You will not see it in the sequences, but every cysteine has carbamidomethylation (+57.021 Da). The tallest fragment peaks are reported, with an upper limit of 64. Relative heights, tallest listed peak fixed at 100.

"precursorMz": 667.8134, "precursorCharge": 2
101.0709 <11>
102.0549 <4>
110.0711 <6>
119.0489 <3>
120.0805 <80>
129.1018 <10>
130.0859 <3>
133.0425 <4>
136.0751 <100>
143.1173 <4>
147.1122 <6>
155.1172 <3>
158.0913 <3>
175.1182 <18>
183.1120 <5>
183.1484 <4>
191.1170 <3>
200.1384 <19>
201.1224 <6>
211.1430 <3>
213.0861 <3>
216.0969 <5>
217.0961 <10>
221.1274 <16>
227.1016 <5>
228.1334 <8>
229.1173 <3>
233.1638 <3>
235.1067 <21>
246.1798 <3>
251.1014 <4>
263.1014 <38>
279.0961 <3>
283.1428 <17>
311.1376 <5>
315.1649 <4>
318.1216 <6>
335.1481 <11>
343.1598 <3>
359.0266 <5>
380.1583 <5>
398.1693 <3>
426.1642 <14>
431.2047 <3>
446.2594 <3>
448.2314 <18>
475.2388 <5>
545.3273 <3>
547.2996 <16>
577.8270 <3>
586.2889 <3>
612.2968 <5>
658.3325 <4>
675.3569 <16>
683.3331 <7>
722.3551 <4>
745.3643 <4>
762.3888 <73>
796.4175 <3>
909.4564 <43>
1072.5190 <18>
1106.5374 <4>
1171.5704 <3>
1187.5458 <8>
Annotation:
| m/z | ion |
|---|---|
| 175.1182 | y1 |
| 335.1481 | y2 |
| 448.2314 | y3 |
| 547.2996 | y4 |
| 675.3569 | y5 |
| 762.3888 | y6 |
| 909.4564 | y7 |
| 1072.5190 | y8 |
| 1187.5458 | y9 |
| 263.1014 | b2 |
| 426.1642 | b3 |
| 158.0913 | y1-NH3 |
| 318.1216 | y2-NH3 |
| 431.2047 | y3-NH3 |
| 658.3325 | y5-NH3 |
| 745.3643 | y6-NH3 |
| 235.1067 | a2 |
| 398.1693 | a3 |
| 200.1384 | internal QV-CO |
| 216.0969 | internal SQ |
| 228.1334 | internal QV |
| 251.1014 | internal DY-CO |
| 279.0961 | internal DY |
| 283.1428 | internal YF-CO |
| 311.1376 | internal YF |
| 315.1649 | internal SQV |
| 101.0709 | immonium Q |
| 120.0805 | immonium F |
| 133.0425 | immonium C(cam) |
| 136.0751 | immonium Y |
Leading candidate: FDYFSQVLCR - firm, 99%
Modified residues: only the fixed ones; Elemental formula: C61H87N15O17S; Monoisotopic mass: 1333.6125 Da; Precursor error: -0.2 ppm; Intensity explained: 79%; Bond coverage: 9 of 9; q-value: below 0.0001; Protein: Neoverrucotoxin subunit beta-like (LOC115571480, A0A671Y352); Location: 562-571; Species: Sparus aurata; Neutral mass: 1333.612 Da; Order not fixed by the main ion series: none

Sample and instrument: Taxonomy: Sparus aurata. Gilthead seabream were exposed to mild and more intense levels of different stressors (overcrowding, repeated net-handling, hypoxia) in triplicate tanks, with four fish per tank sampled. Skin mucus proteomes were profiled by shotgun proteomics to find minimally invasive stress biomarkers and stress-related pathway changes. Sample details: material: skin mucus; treatment: hypoxia. Protease for the digest: trypsin. Acquisition instrument: Q Exactive.